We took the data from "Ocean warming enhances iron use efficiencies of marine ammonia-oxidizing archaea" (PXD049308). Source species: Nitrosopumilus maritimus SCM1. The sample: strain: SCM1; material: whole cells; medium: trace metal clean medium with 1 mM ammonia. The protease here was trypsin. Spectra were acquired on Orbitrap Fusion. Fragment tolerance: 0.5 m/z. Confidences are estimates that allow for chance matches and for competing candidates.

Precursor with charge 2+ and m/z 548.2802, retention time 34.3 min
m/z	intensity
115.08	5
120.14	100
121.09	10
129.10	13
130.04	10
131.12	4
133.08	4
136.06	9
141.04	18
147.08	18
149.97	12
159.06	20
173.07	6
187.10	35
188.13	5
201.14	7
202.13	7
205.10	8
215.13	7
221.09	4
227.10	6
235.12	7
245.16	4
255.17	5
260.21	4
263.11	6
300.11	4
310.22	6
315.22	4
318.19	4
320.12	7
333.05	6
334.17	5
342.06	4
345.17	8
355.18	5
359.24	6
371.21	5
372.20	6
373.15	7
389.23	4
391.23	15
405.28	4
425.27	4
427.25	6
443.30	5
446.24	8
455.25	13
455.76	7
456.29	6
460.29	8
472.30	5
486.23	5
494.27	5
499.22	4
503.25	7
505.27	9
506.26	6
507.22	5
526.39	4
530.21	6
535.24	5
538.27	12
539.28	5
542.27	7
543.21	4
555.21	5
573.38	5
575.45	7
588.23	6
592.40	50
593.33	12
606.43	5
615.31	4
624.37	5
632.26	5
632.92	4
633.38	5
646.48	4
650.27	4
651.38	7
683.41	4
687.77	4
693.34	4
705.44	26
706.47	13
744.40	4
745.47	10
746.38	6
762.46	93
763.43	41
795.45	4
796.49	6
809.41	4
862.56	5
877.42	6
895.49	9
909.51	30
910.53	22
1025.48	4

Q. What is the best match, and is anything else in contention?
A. ADFGLSNMLK (prob. 0.99)

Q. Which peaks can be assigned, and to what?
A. [(120.14, "immonium F"), (762.46, "y7"), (592.40, "y5"), (763.43, "y7 isotope"), (187.10, "b2"), (909.51, "y8"), (705.44, "y6"), (910.53, "y8 isotope"), (159.06, "a2"), (147.08, "y1"), (391.23, "b4 or y3"), (129.10, "y1-H2O"), (455.25, "y8++"), (706.47, "y6 isotope"), (593.33, "y5 isotope"), (745.47, "y7-NH3"), (505.27, "y4"), (446.24, "y8-H2O++"), (373.15, "b4-H2O"), (746.38, "y7-NH3 isotope"), (334.17, "b3"), (573.38, "b6-H2O"), (486.23, "b5-H2O"), (744.40, "y7-H2O"), (260.21, "y2")]